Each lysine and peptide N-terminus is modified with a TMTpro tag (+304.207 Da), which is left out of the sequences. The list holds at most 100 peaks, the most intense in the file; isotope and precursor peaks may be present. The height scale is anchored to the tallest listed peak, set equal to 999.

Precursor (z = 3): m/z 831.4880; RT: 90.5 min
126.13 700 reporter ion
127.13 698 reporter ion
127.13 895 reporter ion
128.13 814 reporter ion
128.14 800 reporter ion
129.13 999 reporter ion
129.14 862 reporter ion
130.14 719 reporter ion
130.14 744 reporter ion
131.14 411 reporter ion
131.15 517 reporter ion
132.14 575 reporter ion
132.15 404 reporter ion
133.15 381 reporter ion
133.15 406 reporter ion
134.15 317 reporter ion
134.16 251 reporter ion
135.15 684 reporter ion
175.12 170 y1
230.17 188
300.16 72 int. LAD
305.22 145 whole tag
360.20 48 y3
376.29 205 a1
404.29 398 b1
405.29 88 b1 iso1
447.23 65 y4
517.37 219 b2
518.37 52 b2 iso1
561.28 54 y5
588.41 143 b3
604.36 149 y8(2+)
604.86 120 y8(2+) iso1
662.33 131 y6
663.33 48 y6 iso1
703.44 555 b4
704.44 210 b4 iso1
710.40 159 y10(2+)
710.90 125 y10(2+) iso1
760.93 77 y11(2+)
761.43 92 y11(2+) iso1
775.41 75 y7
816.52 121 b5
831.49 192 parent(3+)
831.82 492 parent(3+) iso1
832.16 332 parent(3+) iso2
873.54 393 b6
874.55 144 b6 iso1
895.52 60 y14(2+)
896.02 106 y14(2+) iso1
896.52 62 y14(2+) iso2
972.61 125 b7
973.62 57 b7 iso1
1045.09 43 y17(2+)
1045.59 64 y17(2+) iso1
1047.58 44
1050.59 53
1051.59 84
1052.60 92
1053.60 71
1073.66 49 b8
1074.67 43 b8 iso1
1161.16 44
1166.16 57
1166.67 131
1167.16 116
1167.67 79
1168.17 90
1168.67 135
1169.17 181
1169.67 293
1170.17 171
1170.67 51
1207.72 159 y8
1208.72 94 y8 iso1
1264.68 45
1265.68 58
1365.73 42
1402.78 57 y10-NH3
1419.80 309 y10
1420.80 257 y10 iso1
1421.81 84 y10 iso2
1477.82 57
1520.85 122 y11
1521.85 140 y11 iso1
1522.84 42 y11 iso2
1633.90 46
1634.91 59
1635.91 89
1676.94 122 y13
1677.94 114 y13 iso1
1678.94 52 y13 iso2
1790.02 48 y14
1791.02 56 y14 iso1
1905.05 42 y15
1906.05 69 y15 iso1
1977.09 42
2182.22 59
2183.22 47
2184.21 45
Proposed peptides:
1. VLADLGVTPDKITNSGQR (confident)
Calculated mass: 2491.4255 Da
Order taken from the database: P9-D10, G16-Q17

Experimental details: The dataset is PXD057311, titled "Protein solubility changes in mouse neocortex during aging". Sample organism: Mus musculus. Conditions of this sample: run type: fraction series; material: neocortex; fraction: basic pH fraction 20. The proteins underwent trypsin digestion. Acquired on Orbitrap Exploris 480 with HCD.